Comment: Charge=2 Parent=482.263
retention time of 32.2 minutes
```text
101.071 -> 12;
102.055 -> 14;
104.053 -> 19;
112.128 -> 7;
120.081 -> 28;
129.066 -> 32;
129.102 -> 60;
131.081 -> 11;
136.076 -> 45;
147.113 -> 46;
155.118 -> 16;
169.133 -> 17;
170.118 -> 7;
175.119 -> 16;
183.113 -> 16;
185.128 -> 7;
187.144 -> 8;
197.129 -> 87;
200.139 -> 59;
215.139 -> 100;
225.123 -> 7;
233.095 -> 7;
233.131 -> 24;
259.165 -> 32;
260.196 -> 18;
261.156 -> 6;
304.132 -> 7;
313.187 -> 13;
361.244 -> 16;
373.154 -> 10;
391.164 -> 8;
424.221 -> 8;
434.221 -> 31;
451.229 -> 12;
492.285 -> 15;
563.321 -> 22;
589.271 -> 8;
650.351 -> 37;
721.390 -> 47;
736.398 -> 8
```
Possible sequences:
1) EIASAMTIK (0.99)
Explained intensity: 44%; Cleavages seen: 7 of 8; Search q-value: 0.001; From protein: Urocanate hydratase (hutU, S5ZXF6); Protein positions: 6-14; Neutral mass: 962.511 Da; Order not fixed by the main ion series: E1-I2
Peak labels:
a1 102.055
Imm-M 104.053
y1-H2O 129.102
y1 147.113
a2 215.139
b2-H2O 225.123
y2 260.196
int AMT 304.132
y3 361.244
int SAMT 391.164
y4 492.285
y5 563.321
y6 650.351
y7 721.390

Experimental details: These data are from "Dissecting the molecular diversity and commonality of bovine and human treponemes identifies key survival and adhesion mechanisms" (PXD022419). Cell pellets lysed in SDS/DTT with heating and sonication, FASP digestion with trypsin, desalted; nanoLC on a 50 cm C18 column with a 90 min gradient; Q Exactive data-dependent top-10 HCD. Peptides were generated by digestion with trypsin. The peptides were measured on Q Exactive.